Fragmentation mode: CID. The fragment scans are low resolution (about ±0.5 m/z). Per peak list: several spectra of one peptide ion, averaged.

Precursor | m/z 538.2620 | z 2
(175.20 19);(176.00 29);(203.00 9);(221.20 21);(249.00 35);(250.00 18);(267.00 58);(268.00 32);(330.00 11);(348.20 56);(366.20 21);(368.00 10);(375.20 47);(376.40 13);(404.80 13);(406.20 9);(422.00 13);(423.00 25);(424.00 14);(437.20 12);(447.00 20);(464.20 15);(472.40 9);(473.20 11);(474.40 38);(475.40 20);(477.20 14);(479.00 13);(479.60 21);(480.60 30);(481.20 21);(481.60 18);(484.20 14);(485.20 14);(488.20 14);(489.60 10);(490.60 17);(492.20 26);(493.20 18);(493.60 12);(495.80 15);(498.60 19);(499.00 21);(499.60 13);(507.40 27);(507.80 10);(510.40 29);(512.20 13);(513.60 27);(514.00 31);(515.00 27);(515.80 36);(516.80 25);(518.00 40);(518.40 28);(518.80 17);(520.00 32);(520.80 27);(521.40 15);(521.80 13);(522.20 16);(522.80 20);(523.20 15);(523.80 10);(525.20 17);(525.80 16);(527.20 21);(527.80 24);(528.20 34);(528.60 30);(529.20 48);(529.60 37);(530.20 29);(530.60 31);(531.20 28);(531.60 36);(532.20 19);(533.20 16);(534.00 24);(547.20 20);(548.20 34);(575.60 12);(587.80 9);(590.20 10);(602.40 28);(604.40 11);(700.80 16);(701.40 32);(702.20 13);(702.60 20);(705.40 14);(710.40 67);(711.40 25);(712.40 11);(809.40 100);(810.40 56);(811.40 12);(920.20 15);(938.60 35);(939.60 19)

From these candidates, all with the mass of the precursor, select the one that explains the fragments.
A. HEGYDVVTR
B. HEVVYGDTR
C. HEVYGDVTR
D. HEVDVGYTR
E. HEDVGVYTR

Choose C, HEVYGDVTR.

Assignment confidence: 99%
Peak annotations: y1 175.20 | b2 267.00 | b3-H2O 348.20 | b3 366.20 | y3 375.20 | y3 M+1 376.40 | p-H2O++ 529.60 | y5 547.20 | b6 701.40 | y6 710.40 | y6 M+1 711.40 | y7 809.40 | y7 M+1 810.40 | y8 938.60 | y8 M+1 939.60